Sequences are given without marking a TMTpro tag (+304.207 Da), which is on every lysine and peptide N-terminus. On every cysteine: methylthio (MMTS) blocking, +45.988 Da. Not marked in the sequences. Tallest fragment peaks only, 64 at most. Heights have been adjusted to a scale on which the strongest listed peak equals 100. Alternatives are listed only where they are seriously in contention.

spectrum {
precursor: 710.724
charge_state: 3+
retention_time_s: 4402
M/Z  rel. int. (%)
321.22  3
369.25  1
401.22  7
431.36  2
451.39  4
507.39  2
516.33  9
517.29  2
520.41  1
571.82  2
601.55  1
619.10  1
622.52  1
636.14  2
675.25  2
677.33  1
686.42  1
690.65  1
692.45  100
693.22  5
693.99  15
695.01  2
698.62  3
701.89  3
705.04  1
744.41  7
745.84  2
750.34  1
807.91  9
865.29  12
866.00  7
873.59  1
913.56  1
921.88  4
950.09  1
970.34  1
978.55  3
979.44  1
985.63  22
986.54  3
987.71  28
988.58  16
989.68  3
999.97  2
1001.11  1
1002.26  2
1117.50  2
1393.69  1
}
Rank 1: KFEEEDLDDILR - near certain
Molecular formula: C82[13C]14H154N18[15N]4O31 | Monoisotopic mass: 2129.1501 Da | Intensity explained: 30% | Backbone bonds with an ion: 6 of 11 | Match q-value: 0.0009 | Protein match: Probable JmjC domain-containing histone demethylation protein 2C (JMJD1C, Q15652) | Residues: 2366-2377 | Organism: Homo sapiens | Precursor neutral mass: 2129.150 Da
Peak labels:
401.22	y3
516.33	y4
744.41	y6
1117.50	y9
693.99	b6^2
807.91	b8^2
865.29	b9^2
921.88	b10^2
978.55	b11^2
985.63	a3
517.29	y4 M+1

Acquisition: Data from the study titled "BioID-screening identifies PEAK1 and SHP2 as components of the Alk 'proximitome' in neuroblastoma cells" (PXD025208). Source species: Homo sapiens. The study used BioID proximity labelling to identify proteins near the receptor tyrosine kinase ALK in neuroblastoma cells. Cells expressing inducible ALK-BirA* fusions were stimulated with ALKAL ligands with or without the ALK inhibitor lorlatinib. Biotinylated proteins were pulled down and quantified by TMT multiplexing. Experimental condition: strain: neuroblastoma cell line expressing inducible ALK-BirA*; material: cells; extract: streptavidin pull-down of biotinylated proteins. The sample was digested using trypsin. Instrument: Orbitrap Fusion Lumos (fragmentation by CID). Fragment m/z values are accurate only to about 0.5.